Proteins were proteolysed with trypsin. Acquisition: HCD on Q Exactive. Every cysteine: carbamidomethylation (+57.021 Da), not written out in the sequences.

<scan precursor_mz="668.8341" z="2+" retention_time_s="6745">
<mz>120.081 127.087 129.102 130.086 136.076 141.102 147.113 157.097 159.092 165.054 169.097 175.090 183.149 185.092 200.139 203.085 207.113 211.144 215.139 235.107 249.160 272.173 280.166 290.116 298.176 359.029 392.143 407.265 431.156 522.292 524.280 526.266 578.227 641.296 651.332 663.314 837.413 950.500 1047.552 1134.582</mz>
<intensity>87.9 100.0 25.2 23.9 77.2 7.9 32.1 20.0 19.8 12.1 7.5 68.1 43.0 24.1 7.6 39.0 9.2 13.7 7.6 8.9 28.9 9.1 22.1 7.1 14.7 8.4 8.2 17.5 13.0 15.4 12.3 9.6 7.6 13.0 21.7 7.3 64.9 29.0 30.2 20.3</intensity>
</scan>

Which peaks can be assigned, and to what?
147.113 → y1
407.265 → y3
522.292 → y4
651.332 → y5
837.413 → y6
950.500 → y7
1047.552 → y8
524.280 → y8++
1134.582 → y9
203.085 → b2
290.116 → b3
129.102 → y1-H2O
130.086 → y1-NH3
175.090 → a2
157.097 → internal SP-CO
183.149 → internal PL-CO
185.092 → internal SP
211.144 → internal PL
280.166 → internal SPL-H2O
298.176 → internal SPL
392.143 → internal EDF
431.156 → internal WED
526.266 → internal PLWE
578.227 → internal WEDF
641.296 → internal PLWED
120.081 → imm(F)
159.092 → imm(W)

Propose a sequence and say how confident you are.
AMSPLWEDFIK
Posterior probability: 99%

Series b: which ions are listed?
b2 and b3.